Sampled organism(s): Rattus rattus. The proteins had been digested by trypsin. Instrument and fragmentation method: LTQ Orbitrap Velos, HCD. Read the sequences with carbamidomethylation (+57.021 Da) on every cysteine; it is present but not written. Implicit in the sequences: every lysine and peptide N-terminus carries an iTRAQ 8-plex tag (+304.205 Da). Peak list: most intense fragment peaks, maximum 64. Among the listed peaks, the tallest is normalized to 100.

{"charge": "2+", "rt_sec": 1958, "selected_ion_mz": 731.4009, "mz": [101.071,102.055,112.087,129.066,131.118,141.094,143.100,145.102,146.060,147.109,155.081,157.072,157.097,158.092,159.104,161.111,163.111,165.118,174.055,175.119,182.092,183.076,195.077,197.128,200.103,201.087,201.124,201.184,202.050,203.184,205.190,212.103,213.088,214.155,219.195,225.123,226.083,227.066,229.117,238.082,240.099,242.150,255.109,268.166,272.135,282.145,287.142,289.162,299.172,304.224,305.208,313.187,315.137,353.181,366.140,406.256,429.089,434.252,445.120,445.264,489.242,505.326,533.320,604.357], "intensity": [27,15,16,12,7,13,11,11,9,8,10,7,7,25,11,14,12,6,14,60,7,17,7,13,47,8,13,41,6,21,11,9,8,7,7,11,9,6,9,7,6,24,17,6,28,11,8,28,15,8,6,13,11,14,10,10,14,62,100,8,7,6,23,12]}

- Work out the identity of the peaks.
  y1 at 175.119 | y2 at 289.162 | y4 at 489.242 | b1 at 434.252 | b2 at 533.320 | b3 at 604.357 | y1-NH3 at 158.092 | y2-NH3 at 272.135 | a1 at 406.256 | a2 at 505.326 | internal VAQ at 299.172 | internal AQL at 313.187 | Q immonium at 101.071 | E immonium at 102.055 | R-NH3 immonium at 112.087 | intact tag at 305.208

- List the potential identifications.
  EVAQLQAENR, high

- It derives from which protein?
  threonine--tRNA ligase (Tars3, A0A8I6AAW1, Rattus norvegicus), residues 53 to 62.

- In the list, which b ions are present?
  b1, b2 and b3.